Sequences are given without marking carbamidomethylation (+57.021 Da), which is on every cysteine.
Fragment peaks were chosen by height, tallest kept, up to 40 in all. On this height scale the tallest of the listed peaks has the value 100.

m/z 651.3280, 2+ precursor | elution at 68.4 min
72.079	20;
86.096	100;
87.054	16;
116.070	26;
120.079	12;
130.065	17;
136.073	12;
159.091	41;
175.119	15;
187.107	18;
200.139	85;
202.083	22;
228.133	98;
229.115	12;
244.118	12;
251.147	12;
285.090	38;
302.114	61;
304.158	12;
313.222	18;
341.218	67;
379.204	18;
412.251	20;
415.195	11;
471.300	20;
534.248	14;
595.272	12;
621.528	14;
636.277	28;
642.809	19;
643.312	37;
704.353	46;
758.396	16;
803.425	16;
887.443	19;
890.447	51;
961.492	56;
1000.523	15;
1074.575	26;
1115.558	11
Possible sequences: {"WDIETAINS[+27.9949]PK": "25%", "WDIET[+27.9949]AINSPK": "10%", "another sequence or form": "65%"}
Assignments for the first candidate:
72.079	20 = ?;
86.096	100 = Imm-L/I;
87.054	16 = Imm-N;
116.070	26 = ?;
120.079	12 = ?;
130.065	17 = ?;
136.073	12 = ?;
159.091	41 = Imm-W;
175.119	15 = ?;
187.107	18 = ?;
200.139	85 = ?;
202.083	22 = ?;
228.133	98 = ?;
229.115	12 = ?;
244.118	12 = ?;
251.147	12 = ?;
285.090	38 = ?;
302.114	61 = b2;
304.158	12 = ?;
313.222	18 = ?;
341.218	67 = ?;
379.204	18 = ?;
412.251	20 = ?;
415.195	11 = b3;
471.300	20 = ?;
534.248	14 = ?;
595.272	12 = ?;
621.528	14 = ?;
636.277	28 = ?;
642.809	19 = parent-NH3²⁺;
643.312	37 = ?;
704.353	46 = ?;
758.396	16 = y7;
803.425	16 = ?;
887.443	19 = y8;
890.447	51 = ?;
961.492	56 = ?;
1000.523	15 = y9;
1074.575	26 = ?;
1115.558	11 = y10

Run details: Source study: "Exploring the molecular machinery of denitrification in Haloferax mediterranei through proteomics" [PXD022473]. Sample: Haloferax mediterranei ATCC 33500. Sample conditions: strain: R-4 (ATCC 33500); material: membrane fraction (detergent micelles); genotype: wild type; treatment: anaerobic with 50 mM nitrate (denitrifying); time: 6 days anaerobic incubation; medium: 20% salt water with 0.5% yeast extract; extract: Triton X-100 solubilised membrane proteins; method: reversed-phase peptide LC, positive ESI QTOF, Auto MS/MS. Digested with trypsin. Peptides were fragmented with CID.